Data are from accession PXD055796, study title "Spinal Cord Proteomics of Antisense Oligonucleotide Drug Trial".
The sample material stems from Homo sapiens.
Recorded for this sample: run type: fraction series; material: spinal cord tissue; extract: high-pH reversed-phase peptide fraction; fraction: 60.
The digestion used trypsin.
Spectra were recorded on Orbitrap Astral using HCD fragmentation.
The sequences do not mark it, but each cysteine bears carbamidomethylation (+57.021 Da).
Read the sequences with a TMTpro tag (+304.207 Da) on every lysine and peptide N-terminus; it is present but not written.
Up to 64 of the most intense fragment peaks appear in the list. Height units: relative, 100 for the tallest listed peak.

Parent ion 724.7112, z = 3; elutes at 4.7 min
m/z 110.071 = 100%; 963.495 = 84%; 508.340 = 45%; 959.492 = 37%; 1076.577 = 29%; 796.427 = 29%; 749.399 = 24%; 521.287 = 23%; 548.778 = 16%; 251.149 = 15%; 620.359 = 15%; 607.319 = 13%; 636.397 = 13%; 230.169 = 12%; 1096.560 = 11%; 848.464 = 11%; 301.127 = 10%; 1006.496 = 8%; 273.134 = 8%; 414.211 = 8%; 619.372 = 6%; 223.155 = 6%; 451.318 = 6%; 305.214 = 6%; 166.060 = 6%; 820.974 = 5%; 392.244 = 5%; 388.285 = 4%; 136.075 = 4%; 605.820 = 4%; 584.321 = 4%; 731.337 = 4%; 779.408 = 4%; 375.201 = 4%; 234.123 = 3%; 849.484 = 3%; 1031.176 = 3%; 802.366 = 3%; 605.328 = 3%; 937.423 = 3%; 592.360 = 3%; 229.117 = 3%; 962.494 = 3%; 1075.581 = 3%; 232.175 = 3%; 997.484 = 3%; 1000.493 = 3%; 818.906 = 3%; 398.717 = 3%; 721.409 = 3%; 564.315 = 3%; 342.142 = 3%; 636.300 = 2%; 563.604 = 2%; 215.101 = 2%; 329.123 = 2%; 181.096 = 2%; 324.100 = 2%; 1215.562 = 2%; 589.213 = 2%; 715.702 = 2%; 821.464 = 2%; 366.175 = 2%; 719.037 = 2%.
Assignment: SEVEVDIHYCQGK
Certainty: 0.99
Calculated mass: 2171.1178 Da
Precursor error: -2.8 ppm
Intensity explained: 83%
Bond coverage: 12 of 12
Protein's organism: Homo sapiens
Precursor neutral mass: 2171.112 Da
Residues whose order the peaks leave open: none
What each peak is: 110.071: imm. H | 963.495: b6 | 508.340: y2 | 959.492: y5 | 1076.577: b7 | 796.427: y4 | 749.399: b4 | 521.287: b2 | 548.778: y6++ | 251.149: int. IH | 620.359: b3 | 607.319: b8++ | 636.397: y3 | 1096.560: y6 | 848.464: b5 | 301.127: int. HY | 273.134: int. HY-CO | 414.211: int. IHY | 619.372: y3-NH3 | 223.155: int. IH-CO | 451.318: y1 | 305.214: cleaved tag | 392.244: b1 | 136.075: imm. Y | 779.408: y4-NH3 | 592.360: a3 | 229.117: int. EV | 398.717: y4++ | 215.101: int. VD | 324.100: int. YC | 589.213: int. HYCQ | 366.175: int. DIH | 719.037: p-NH3+++